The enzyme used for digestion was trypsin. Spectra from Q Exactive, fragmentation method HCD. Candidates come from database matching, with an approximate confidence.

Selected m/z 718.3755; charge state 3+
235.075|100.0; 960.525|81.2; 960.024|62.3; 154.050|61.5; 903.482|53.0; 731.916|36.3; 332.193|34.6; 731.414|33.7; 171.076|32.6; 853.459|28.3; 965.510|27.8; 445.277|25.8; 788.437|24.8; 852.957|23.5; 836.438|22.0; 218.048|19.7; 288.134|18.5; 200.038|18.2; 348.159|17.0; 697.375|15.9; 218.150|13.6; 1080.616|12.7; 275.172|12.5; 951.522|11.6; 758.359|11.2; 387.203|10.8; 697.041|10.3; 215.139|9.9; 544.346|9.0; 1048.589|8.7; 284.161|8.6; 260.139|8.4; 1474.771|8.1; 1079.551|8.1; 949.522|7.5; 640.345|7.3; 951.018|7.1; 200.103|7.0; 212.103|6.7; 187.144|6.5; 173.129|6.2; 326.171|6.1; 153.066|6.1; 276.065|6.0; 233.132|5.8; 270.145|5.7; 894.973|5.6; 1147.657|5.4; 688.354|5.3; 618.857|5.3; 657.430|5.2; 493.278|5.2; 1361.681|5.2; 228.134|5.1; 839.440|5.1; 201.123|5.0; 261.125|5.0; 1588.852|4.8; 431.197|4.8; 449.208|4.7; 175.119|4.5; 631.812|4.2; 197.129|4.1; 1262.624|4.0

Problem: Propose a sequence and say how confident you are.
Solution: SM(ox)LTENPQRPYYLVLGGAK - 0.99

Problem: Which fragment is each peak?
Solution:
| m/z | ion |
|---|---|
| 171.076 | b2-CH4SO |
| 187.144 | internal LT-CO |
| 197.129 | internal LT-H2O |
| 201.123 | y2-NH3 |
| 212.103 | internal NP |
| 215.139 | internal LT |
| 218.150 | y2 |
| 228.134 | internal LGG |
| 233.132 | internal M(ox)L-CO |
| 235.075 | b2 |
| 261.125 | internal M(ox)L |
| 275.172 | y3 |
| 284.161 | b3-CH4SO |
| 332.193 | y4 |
| 348.159 | b3 |
| 431.197 | b4-H2O |
| 445.277 | y5 |
| 449.208 | b4 |
| 544.346 | y6 |
| 618.857 | y11++ |
| 657.430 | y7 |
| 697.041 | p-CH4SO+++ |
| 697.375 | p-CH4SO+++ 13C |
| 731.414 | y13++ |
| 731.916 | y13++ 13C |
| 788.437 | y14++ |
| 852.957 | y15++ |
| 853.459 | y15++ 13C |
| 894.973 | y16-NH3++ |
| 903.482 | y16++ |
| 951.018 | y17-H2O++ |
| 951.522 | y17-H2O++ 13C |
| 960.024 | y17++ |
| 960.525 | y17++ 13C |
| 1080.616 | y10 |

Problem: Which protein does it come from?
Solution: Phosphoglycerate kinase (pgk, B5Y8I0, Coprothermobacter proteolyticus), residues 180 to 198.